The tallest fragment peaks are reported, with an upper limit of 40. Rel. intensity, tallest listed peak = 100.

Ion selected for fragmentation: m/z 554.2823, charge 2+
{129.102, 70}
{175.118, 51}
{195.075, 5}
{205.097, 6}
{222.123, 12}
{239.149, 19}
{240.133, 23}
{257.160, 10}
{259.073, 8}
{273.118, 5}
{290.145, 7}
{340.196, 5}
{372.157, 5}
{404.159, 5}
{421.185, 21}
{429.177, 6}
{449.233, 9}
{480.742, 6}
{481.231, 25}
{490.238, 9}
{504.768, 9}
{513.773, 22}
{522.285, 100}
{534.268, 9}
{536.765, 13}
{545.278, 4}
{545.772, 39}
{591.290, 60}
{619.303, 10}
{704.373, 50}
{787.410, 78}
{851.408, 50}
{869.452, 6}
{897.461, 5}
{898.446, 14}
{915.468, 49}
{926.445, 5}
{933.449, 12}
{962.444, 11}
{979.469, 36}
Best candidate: KQM[Oxidation]LGIMDR
Match probability: 0.99
Mods: oxidation on M3; Calculated monoisotopic mass: 1106.5576 Da; Precursor mass error: -6.8 ppm; Matched intensity: 77%; Bond coverage: 8 of 8; Protein match: ATP-dependent RNA helicase DHX8 (DHX8, Q14562); Location: 1080-1088; Neutral mass: 1106.550 Da; Order not shown by the fragments: none
Peak identities:
{129.102, 70} [?]
{175.118, 51} [y1]
{195.075, 5} [?]
{205.097, 6} [?]
{222.123, 12} [?]
{239.149, 19} [b2-H2O]
{240.133, 23} [b2-NH3]
{257.160, 10} [b2]
{259.073, 8} [?]
{273.118, 5} [y2-NH3]
{290.145, 7} [y2]
{340.196, 5} [b3-CH4SO]
{372.157, 5} [?]
{404.159, 5} [y3-NH3]
{421.185, 21} [y3]
{429.177, 6} [?]
{449.233, 9} [?]
{480.742, 6} [?]
{481.231, 25} [y8-H2O++]
{490.238, 9} [y8++]
{504.768, 9} [?]
{513.773, 22} [?]
{522.285, 100} [precursor-CH4SO++]
{534.268, 9} [y4]
{536.765, 13} [?]
{545.278, 4} [precursor-H2O++]
{545.772, 39} [precursor-NH3++]
{591.290, 60} [y5]
{619.303, 10} [?]
{704.373, 50} [y6]
{787.410, 78} [y7-CH4SO]
{851.408, 50} [y7]
{869.452, 6} [b8-CH4SO]
{897.461, 5} [?]
{898.446, 14} [?]
{915.468, 49} [y8-CH4SO]
{926.445, 5} [?]
{933.449, 12} [b8]
{962.444, 11} [y8-NH3]
{979.469, 36} [y8]

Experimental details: The sample was obtained from Homo sapiens. Protein cleavage by trypsin. Fragmentation by HCD.